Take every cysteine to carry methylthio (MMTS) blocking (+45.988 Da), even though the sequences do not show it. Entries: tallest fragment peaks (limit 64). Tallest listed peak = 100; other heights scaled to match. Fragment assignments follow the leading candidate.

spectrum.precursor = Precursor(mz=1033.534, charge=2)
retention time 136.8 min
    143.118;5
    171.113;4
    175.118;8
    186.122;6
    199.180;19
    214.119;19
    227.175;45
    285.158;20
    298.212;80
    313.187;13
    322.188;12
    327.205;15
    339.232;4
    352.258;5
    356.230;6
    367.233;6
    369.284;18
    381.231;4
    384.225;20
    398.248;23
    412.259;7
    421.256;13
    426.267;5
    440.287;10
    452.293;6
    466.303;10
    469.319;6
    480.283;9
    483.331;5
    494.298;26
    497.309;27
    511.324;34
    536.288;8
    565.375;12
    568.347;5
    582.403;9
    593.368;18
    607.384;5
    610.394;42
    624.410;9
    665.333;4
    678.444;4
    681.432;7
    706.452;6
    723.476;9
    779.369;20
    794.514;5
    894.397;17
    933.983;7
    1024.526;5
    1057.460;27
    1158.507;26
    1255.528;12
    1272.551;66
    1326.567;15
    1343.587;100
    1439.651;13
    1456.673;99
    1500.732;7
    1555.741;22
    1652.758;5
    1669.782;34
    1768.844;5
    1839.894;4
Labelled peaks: 175.118: y1; 322.188: y2; 421.256: y3; 536.288: y4; 665.333: y5; 779.369: y6; 894.397: y7; 1057.460: y8; 1158.507: y9; 1272.551: y10; 1343.587: y11; 1456.673: y12; 1555.741: y13; 1669.782: y14; 1768.844: y15; 1839.894: y16; 227.175: b2; 298.212: b3; 511.324: b5; 610.394: b6; 723.476: b7; 794.514: b8; 1255.528: y10-NH3; 1326.567: y11-NH3; 1439.651: y12-NH3; 1652.758: y14-NH3; 494.298: b5-NH3; 593.368: b6-NH3; 706.452: b7-NH3; 199.180: a2; 483.331: a5; 1024.526: p-H2O++; 143.118: internal-AV-CO; 171.113: internal-AV; 186.122: internal-VN-CO; 214.119: internal-VN; 285.158: internal-AVN; 313.187: internal-VNV; 327.205: internal-NVL; 384.225: internal-AVNV
Candidates:
- LLAVNVLANTYDNEDVFR - firm
Molecular formula: C92H144N24O30
Monoisotopic mass: 2065.0480 Da
Intensity explained: 81%
Cleavages seen: 16 of 17
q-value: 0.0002
Peptide ends: one end was not made by the enzyme

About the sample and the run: Species sampled: Heligmosomoides polygyrus bakeri. Recorded for this sample: material: excretory-secretory products; time: L4 stage (6 days post infection). Enzyme: trypsin. What were the spectra measured on? LTQ Orbitrap Elite.